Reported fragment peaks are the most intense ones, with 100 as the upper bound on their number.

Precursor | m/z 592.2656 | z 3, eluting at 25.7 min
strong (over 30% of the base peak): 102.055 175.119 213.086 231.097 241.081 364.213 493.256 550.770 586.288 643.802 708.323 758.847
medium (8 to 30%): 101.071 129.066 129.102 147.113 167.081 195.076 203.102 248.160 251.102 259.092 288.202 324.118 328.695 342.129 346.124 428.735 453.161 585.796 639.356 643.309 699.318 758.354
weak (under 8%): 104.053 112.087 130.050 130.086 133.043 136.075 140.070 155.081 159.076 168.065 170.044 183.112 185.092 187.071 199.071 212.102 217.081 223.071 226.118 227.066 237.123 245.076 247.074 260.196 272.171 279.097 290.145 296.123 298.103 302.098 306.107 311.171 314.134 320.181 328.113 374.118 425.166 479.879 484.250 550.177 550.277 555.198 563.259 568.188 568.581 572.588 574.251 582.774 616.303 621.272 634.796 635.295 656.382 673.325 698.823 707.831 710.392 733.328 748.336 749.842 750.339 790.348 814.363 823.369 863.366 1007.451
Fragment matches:
175.119 → y1
290.145 → y2
656.382 → y5
328.695 → y5(2+)
364.213 → y6(2+)
428.735 → y7(2+)
493.256 → y8(2+)
550.770 → y9(2+)
586.288 → y10(2+)
643.802 → y11(2+)
708.323 → y12(2+)
758.847 → y13(2+)
823.369 → y14(2+)
259.092 → b2
639.356 → y5-NH3
320.181 → y5-NH3(2+)
710.392 → y6-NH3
484.250 → y8-H2O(2+)
634.796 → y11-H2O(2+)
699.318 → y12-H2O(2+)
749.842 → y13-H2O(2+)
750.339 → y13-NH3(2+)
814.363 → y14-H2O(2+)
241.081 → b2-H2O
342.129 → b3-H2O
102.055 → a1
231.097 → a2
159.076 → int(DA-CO)
187.071 → int(DA)
217.081 → int(ED-CO)
227.066 → int(ED-H2O)
245.076 → int(ED)
302.098 → int(DAN[+0.9840])
328.113 → int(TED-H2O)
346.124 → int(TED)
374.118 → int(N[+0.9840]EE)
112.087 → imm. R-NH3
635.295 → y11-H2O(2+) 13C
Hits:
  EETEDAN[+0.9840]EEAPLRDR - 90%
Modifications: deamidation on N7; Mass error: +5.4 ppm; Bonds covered: 12 of 14; Observed mass: 1773.775 Da

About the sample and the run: Biological source: Homo sapiens. How were the ions fragmented? By HCD.